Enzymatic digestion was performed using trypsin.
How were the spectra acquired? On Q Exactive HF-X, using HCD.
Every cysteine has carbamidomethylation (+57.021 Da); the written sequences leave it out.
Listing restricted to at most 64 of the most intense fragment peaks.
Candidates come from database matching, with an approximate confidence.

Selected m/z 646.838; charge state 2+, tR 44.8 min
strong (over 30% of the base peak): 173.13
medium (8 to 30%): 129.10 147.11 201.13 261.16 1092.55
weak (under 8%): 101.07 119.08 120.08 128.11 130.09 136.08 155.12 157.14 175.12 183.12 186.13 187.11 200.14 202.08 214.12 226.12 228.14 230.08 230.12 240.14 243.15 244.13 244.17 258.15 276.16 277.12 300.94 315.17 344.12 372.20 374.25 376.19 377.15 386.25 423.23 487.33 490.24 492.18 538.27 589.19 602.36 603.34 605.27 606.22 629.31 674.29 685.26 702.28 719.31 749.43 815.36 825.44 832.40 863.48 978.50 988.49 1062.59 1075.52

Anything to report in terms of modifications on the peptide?
Negative.

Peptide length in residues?
Peptide length = 11 residues.

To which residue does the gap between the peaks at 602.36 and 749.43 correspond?
Observed 147.07, residue mass 147.07, matched to phenylalanine (F).

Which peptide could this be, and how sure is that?
TVNDNFDLINK (confident, 99%)

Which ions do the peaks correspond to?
[(120.08, "imm(F)"), (129.10, "y(1)-H2O"), (130.09, "y(1)-NH3"), (147.11, "y(1)"), (173.13, "a(2)"), (183.12, "b(2)-H2O"), (186.13, "int(VN-CO)"), (200.14, "int(IN-CO)"), (201.13, "b(2)"), (202.08, "int(ND-CO)"), (214.12, "int(VN)"), (228.14, "int(IN)"), (230.08, "int(ND)"), (243.15, "y(2)-H2O"), (244.13, "y(2)-NH3"), (261.16, "y(2)"), (315.17, "b(3)"), (344.12, "int(NDN)"), (374.25, "y(3)"), (376.19, "int(FDL)"), (377.15, "int(DNF)"), (423.23, "y(7)-H2O++"), (487.33, "y(4)"), (490.24, "int(NFDL)"), (492.18, "int(DNFD)"), (538.27, "y(9)-NH3++"), (602.36, "y(5)"), (674.29, "b(6)-NH3"), (749.43, "y(6)"), (863.48, "y(7)"), (978.50, "y(8)"), (1075.52, "y(9)-NH3"), (1092.55, "y(9)")]

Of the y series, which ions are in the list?
y1, y2, y3, y4, y5, y6, y7, y8 and y9.

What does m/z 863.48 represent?
The ion at m/z 863.48 is y(7), corresponding to the last 7 residues (NFDLINK), charge 1+.